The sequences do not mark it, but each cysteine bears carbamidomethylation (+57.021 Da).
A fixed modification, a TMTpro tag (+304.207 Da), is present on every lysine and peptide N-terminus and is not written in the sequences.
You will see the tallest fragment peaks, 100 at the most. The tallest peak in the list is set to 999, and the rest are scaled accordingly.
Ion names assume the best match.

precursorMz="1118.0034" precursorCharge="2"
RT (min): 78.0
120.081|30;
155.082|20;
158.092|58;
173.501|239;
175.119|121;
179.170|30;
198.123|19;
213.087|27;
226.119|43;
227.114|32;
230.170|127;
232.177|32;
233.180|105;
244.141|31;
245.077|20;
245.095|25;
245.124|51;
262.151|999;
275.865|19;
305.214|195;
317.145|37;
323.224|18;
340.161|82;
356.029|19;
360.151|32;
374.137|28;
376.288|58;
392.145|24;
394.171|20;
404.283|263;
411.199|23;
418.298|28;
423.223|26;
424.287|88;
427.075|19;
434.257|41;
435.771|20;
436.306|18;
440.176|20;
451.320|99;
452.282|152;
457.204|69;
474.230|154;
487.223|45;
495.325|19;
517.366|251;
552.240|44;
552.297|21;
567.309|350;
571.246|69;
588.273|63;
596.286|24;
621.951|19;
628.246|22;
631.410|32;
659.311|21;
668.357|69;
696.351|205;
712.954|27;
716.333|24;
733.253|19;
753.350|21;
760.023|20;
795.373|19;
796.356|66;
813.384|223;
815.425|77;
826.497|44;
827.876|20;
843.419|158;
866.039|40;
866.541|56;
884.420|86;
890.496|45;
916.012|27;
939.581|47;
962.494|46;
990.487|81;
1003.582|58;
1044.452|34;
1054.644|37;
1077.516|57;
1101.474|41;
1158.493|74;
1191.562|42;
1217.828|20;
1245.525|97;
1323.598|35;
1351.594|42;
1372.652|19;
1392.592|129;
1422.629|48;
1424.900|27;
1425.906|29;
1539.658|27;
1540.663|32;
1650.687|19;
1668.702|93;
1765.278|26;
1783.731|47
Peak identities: 175.119 = y1 | 262.151 = y2 | 474.230 = y4 | 588.273 = y5 | 659.311 = y6 | 716.333 = y7 | 813.384 = y8 | 884.420 = y9 | 1044.452 = y10 | 1101.474 = y11 | 1158.493 = y12 | 1245.525 = y13 | 1392.592 = y14 | 1539.658 = y15 | 1668.702 = y16 | 1783.731 = y17 | 452.282 = b1 | 567.309 = b2 | 696.351 = b3 | 843.419 = b4 | 990.487 = b5 | 1077.516 = b6 | 1191.562 = b8 | 1351.594 = b9 | 1422.629 = b10 | 158.092 = y1-NH3 | 244.141 = y2-H2O | 245.124 = y2-NH3 | 360.151 = y3-NH3 | 457.204 = y4-NH3 | 571.246 = y5-NH3 | 795.373 = y8-H2O | 796.356 = y8-NH3 | 1650.687 = y16-H2O | 424.287 = a1 | 668.357 = a3 | 815.425 = a4 | 962.494 = a5 | 1323.598 = a9 | 155.082 = int PG | 213.087 = int PD | 226.119 = int APG | 245.077 = int DE | 340.161 = int PGAN | 374.137 = int DEF-H2O | 392.145 = int DEF | 552.240 = int PGANPD | 120.081 = imm(F) | 305.214 = tag ion | 1540.663 = y15 13C
Best match: FDEFFSGGCAPGANPDSR
Assignment confidence: 0.99
Modified residues: only the fixed ones; Formula: C91[13C]7H140N24[15N]2O32S; Calculated monoisotopic mass: 2234.0023 Da; Error: -4.5 ppm; Share of listed intensity explained: 66%; Bond coverage: 16 of 17; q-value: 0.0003; Observed mass: 2233.992 Da; Order not shown by the fragments: P15-D16

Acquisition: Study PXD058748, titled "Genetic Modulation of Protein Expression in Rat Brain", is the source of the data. The sample derives from Rattus norvegicus. Recorded for this sample: material: whole brain. Digestion was done with trypsin. Fragmentation was carried out by HCD, with Orbitrap Fusion as the instrument.